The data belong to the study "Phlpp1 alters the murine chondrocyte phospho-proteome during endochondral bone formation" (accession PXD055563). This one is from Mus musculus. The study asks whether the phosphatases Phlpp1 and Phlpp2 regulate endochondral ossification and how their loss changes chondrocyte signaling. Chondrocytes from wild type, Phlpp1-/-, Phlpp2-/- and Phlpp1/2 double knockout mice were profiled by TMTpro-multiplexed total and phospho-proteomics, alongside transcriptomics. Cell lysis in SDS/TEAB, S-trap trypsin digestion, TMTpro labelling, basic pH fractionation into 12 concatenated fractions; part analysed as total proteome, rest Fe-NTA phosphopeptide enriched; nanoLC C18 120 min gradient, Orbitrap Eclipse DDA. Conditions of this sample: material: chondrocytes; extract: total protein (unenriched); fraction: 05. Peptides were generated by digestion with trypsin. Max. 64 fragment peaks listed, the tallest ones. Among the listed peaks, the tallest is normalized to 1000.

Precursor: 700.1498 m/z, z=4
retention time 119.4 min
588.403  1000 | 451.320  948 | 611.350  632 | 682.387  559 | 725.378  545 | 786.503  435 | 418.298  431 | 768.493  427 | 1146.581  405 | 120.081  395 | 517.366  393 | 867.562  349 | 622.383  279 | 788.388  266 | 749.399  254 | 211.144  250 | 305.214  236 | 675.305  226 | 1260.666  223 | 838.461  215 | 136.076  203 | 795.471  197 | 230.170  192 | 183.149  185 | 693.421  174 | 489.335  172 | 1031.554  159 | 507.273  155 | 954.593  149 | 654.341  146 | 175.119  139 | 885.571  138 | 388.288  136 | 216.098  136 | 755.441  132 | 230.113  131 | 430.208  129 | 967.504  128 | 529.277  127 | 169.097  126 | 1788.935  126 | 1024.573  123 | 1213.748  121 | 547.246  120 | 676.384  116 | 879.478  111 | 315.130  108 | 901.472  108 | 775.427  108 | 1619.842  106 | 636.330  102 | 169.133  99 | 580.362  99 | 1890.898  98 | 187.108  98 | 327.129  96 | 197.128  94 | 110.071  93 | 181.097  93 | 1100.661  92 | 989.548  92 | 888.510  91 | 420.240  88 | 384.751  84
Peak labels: 120.081: imm(F), 169.097: internal AP, 187.108: internal VS, 216.098: internal SQ, 230.113: internal TQ, 305.214: cleaved tag, 315.130: internal NAE, 418.298: b(1), 451.320: y(1), 517.366: b(2), 588.403: b(3), 611.350: y(2), 682.387: y(3), 768.493: b(5)-H2O, 786.503: b(5), 795.471: y(4), 867.562: b(6)-H2O, 885.571: b(6), 954.593: b(7)-H2O, 1024.573: y(6), 1100.661: b(8), 1213.748: b(9)
Possible peptides:
1. [TMTpro]-IVAPTVSQINAEFVTQLAC[Carbamidomethyl]K[TMTpro]	99%
Modifications: a TMTpro tag on the N-terminus, carbamidomethylation on C19 and a TMTpro tag on K20
Chemical formula: C113[13C]14H211N27[15N]4O36S
Share of listed intensity explained: 52%
Bond coverage: 12 of 19
Precursor neutral mass: 2796.570 Da
Stretches of unproven order: P4-T5, S7-Q8, N10-V14, T15-Q16